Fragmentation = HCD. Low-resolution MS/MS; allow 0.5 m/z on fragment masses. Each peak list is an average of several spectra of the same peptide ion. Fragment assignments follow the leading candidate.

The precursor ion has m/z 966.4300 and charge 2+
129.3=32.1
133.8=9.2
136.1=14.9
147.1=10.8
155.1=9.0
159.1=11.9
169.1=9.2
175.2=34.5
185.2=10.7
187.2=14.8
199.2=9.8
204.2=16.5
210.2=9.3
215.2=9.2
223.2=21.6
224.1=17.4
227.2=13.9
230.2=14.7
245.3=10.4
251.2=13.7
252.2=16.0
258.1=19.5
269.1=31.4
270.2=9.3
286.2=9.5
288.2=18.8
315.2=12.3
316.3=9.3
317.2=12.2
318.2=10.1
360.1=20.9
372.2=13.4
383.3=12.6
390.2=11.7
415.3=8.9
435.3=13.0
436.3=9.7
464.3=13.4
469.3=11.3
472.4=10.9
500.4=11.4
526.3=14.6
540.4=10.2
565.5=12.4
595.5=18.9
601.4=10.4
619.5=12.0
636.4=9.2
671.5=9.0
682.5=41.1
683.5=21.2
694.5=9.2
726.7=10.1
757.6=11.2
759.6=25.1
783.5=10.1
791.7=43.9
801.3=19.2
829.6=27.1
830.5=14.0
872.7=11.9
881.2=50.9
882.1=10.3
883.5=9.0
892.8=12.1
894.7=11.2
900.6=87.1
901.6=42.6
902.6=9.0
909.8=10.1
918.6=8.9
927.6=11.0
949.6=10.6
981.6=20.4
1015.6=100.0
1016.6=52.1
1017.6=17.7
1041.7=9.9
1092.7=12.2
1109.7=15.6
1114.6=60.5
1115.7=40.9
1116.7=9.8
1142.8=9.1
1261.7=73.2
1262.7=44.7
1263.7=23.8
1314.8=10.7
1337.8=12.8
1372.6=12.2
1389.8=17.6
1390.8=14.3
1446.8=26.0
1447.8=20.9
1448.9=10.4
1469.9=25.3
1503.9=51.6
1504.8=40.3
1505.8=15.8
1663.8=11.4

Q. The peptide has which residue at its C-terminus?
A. Arginine (R).

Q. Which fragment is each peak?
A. [(175.2, "y1 +R"), (288.2, "y2 +L"), (435.3, "y3 +F"), (595.5, "y4 +C(+57.02)"), (682.5, "y5 +S"), (829.6, "y6 +F"), (900.6, "y7 +A"), (1015.6, "y8 +D"), (1114.6, "y9 +V"), (1261.7, "y10 +F"), (1389.8, "y11 +Q"), (1446.8, "y12 +G"), (1503.9, "y13 +G"), (1663.8, "y14 +C(+57.02)"), (881.2, "y15^2 +P"), (909.8, "y16^2 +G"), (269.1, "b3 +NGP"), (671.5, "b7"), (883.5, "y7-NH3"), (155.1, "b2-NH3"), (251.2, "b3-H2O"), (252.2, "b3-NH3"), (469.3, "b5-NH3"), (526.3, "b6-NH3"), (801.3, "b8-NH3"), (683.5, "y5 isotope"), (830.5, "y6 isotope"), (901.6, "y7 isotope"), (1016.6, "y8 isotope"), (1115.7, "y9 isotope"), (1262.7, "y10 isotope"), (1390.8, "y11 isotope"), (1447.8, "y12 isotope"), (1504.8, "y13 isotope")]

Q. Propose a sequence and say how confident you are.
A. NGPC(+57.02)GGQFVDAFSC(+57.02)FLR
Confidence in the match: high